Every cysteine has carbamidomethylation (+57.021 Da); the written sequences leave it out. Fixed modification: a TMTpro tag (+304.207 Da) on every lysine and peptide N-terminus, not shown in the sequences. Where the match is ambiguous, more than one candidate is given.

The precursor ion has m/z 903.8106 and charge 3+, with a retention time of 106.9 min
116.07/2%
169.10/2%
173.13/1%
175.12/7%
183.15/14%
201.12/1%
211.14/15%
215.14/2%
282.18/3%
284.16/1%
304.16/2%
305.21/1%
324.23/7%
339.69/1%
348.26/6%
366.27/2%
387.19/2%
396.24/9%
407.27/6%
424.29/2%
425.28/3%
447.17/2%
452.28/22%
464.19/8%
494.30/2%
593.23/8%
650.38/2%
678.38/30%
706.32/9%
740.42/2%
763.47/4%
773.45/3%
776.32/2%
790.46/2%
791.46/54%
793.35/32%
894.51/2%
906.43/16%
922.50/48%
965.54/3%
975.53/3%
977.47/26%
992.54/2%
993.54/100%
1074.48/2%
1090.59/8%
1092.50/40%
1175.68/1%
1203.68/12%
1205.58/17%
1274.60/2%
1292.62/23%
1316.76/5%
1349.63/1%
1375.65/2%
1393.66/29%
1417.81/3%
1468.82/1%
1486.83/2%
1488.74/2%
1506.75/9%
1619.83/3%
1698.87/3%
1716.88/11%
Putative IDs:
* FPEIMAPLLTSIDAISLECER, probability 99%
Chemical formula: C114[13C]7H198N26[15N]2O37S2; Calculated monoisotopic mass: 2708.4090 Da; Mass error: +0.4 ppm; Matched intensity: 94%; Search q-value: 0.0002; From protein: Mevalonate kinase (Mvk, P17256); Residues: 257-277; Neutral mass: 2708.410 Da; Order not shown by the fragments: P2-E3
Fragment matches:
y1: 175.12
y2: 304.16
y3: 464.19
y4: 593.23
y5: 706.32
y6: 793.35
y7: 906.43
y8: 977.47
y9: 1092.50
y10: 1205.58
y11: 1292.62
y12: 1393.66
y13: 1506.75
y14: 1619.83
y15: 1716.88
b1: 452.28
b3: 678.38
b4: 791.46
b5: 922.50
b6: 993.54
b7: 1090.59
b8: 1203.68
b9: 1316.76
b10: 1417.81
y3-17: 447.17
y6-17: 776.32
y9-18: 1074.48
y11-18: 1274.60
y12-18: 1375.65
y13-18: 1488.74
y15-18: 1698.87
b4-18: 773.45
b6-18: 975.53
b11-18: 1486.83
a1: 424.29
a3: 650.38
a4: 763.47
a5: 894.51
a6: 965.54
a8: 1175.68
int. AP: 169.10
int. SI-28: 173.13
int. PL-28: 183.15
int. SI: 201.12
int. PL: 211.14
int. LT: 215.14
int. APL: 282.18
int. PLL: 324.23
int. SIDA: 387.19
int. PLLT: 425.28
tag ion: 305.21

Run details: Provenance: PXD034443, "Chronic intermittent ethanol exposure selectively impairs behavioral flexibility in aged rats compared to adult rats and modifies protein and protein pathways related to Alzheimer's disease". The sample originates from Rattus norvegicus. Recorded for this sample: material: hippocampus; time: young adult (8 weeks old at start); tmt mix: ethanol gavage and water gavage rats; fraction: 13. The proteins were cleaved with trypsin. Data acquired on Q Exactive HF.